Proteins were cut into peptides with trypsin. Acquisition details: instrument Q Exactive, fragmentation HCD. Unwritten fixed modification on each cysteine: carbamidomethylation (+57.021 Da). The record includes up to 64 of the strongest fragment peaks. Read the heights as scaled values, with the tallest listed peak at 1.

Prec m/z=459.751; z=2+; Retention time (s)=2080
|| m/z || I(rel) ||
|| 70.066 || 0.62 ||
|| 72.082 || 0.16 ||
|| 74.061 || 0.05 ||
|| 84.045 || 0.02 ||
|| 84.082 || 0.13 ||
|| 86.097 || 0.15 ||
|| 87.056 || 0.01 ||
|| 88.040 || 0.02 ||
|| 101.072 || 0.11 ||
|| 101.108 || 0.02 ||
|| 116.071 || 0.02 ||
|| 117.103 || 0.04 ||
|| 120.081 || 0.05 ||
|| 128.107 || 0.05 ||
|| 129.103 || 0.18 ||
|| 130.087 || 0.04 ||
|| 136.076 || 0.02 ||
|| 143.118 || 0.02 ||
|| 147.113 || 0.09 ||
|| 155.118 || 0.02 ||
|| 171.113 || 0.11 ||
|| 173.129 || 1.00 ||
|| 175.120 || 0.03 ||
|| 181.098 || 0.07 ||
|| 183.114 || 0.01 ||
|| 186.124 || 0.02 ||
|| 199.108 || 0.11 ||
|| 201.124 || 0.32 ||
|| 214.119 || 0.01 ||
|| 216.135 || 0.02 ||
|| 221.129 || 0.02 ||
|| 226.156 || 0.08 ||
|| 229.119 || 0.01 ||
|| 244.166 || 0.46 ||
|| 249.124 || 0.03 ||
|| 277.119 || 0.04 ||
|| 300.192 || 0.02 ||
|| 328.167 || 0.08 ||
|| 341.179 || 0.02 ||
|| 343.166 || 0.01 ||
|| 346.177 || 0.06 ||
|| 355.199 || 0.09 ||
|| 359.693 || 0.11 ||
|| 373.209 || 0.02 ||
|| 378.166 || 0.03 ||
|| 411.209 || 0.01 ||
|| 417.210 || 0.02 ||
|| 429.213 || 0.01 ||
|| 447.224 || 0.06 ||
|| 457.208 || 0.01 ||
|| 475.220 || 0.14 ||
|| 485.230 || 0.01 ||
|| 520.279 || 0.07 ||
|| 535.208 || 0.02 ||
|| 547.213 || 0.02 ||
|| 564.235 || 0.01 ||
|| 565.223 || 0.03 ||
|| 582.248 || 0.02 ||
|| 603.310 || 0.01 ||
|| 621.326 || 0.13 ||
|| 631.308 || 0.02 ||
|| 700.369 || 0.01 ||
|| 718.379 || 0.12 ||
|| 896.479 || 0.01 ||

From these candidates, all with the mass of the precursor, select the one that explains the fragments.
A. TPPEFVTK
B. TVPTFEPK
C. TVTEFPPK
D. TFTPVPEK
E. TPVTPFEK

Option B. b and y ion matches: 2 for A, 8 for B, 5 for C, 4 for D and 4 for E.

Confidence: confident
Peak assignments: 70.066 (Imm-P) | 72.082 (Imm-V) | 74.061 (a1) | 84.045 (Imm-E-H2O) | 84.082 (Imm-K-NH3) | 101.108 (Imm-K) | 120.081 (Imm-F) | 129.103 (y1-H2O) | 130.087 (y1-NH3) | 147.113 (y1) | 171.113 (int(PT-CO)) | 173.129 (a2) | 181.098 (int(PT-H2O)) | 183.114 (b2-H2O) | 199.108 (int(PT)) | 201.124 (b2) | 221.129 (int(TF-CO)) | 226.156 (y2-H2O) | 244.166 (y2) | 249.124 (int(TF)) | 277.119 (int(FE)) | 328.167 (int(PTF-H2O)) | 346.177 (int(PTF)) | 355.199 (y3-H2O) | 359.693 (y6++) | 373.209 (y3) | 378.166 (int(TFE)) | 475.220 (int(PTFE)) | 520.279 (y4) | 603.310 (y5-H2O) | 621.326 (y5) | 700.369 (y6-H2O) | 718.379 (y6)